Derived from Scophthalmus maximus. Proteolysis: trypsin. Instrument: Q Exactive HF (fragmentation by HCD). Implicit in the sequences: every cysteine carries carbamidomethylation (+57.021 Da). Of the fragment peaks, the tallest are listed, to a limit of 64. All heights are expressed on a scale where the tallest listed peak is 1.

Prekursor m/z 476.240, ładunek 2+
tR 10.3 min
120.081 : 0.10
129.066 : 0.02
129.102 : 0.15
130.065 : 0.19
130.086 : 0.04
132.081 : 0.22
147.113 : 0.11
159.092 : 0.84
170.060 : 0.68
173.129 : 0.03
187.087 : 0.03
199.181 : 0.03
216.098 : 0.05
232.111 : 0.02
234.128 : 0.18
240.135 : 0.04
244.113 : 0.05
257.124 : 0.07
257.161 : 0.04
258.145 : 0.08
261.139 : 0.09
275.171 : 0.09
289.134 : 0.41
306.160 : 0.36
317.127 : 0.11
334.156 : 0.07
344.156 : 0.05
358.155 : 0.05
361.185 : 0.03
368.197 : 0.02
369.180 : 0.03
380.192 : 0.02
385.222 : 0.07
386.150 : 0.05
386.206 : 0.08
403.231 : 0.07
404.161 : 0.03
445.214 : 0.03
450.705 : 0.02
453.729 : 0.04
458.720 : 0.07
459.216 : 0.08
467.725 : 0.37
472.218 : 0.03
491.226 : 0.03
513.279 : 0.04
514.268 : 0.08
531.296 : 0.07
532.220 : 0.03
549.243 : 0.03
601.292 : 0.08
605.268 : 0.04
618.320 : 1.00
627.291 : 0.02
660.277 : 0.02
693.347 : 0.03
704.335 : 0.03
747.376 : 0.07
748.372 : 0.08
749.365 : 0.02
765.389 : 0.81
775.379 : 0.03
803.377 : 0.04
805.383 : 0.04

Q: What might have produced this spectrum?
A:
#1 WFSQQQK (prob. 99%)

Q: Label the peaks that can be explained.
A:
| m/z | ion |
|---|---|
| 618.320 | y5 |
| 159.092 | Imm-W |
| 765.389 | y6 |
| 467.725 | parent-17^2 |
| 306.160 | a2 |
| 129.102 | y1-18 |
| 147.113 | y1 |
| 120.081 | Imm-F |
| 275.171 | y2 |
| 386.206 | y3-17 |
| 258.145 | y2-17 |
| 748.372 | y6-17 |
| 601.292 | y5-17 |
| 514.268 | y4-17 |
| 747.376 | y6-18 |
| 334.156 | b2 |
| 531.296 | y4 |
| 385.222 | y3-18 |
| 257.124 | int QQ |
| 403.231 | y3 |
| 344.156 | int SQQ |
| 216.098 | int SQ |
| 130.086 | y1-17 |
| 513.279 | y4-18 |
| 257.161 | y2-18 |
| 472.218 | int SQQQ |
| 549.243 | b4 |
| 532.220 | b4-17 |
| 491.226 | int FSQQ |
| 660.277 | b5-17 |

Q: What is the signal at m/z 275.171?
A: mz=275.171; ion=y2; description=the last 2 residues (QK), charge 1+